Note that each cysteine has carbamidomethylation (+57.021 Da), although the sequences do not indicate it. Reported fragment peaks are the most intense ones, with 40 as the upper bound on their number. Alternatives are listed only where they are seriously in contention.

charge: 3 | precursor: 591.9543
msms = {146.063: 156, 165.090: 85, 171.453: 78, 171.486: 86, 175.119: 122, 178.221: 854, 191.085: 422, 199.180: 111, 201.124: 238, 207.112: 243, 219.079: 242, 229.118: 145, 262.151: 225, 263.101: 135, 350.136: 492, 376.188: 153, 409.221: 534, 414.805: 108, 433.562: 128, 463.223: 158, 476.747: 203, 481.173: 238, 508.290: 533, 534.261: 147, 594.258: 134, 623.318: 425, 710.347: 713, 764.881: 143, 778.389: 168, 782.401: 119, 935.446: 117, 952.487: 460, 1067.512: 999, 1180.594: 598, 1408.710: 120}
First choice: MSFDIIDK(gg)SDVFSR
Confidence: 99%
Theoretical neutral mass: 1772.8403 Da
Bonds covered: 12 of 13
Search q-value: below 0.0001
Source protein: SURP and G-patch domain-containing protein 2 (SUGP2, Q8IX01)
Position in protein: 314-327
Protein's organism: Homo sapiens
Precursor neutral mass: 1772.841 Da
Peak labels: 1067.512 y(8) | 710.347 y(6) | 1180.594 y(9) | 409.221 y(3) | 508.290 y(4) | 350.136 internal SFD | 952.487 y(7) | 623.318 y(5) | 191.085 a(2) | 219.079 b(2) | 201.124 internal DI-28 | 481.173 b(4) | 262.151 y(2) | 476.747 y(7)^2 | 778.389 y(12)^2 | 463.223 internal SFDI | 376.188 internal FDI | 534.261 y(8)^2 | 229.118 internal DI | 263.101 internal FD | 594.258 b(5) | 175.119 y(1) | 1408.710 y(11) | 935.446 y(7)-17

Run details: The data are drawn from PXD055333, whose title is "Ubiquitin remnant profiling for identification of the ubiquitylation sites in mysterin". Sample origin: Homo sapiens. Experimental condition: strain: HEK293T; material: cells; genotype: mysterin RING finger mutant (H4014N) overexpression; extract: K-ε-GG ubiquitin remnant peptide enrichment. Digestion protease: trypsin. Peptides were fragmented with HCD and the spectra were recorded on Orbitrap Fusion Lumos.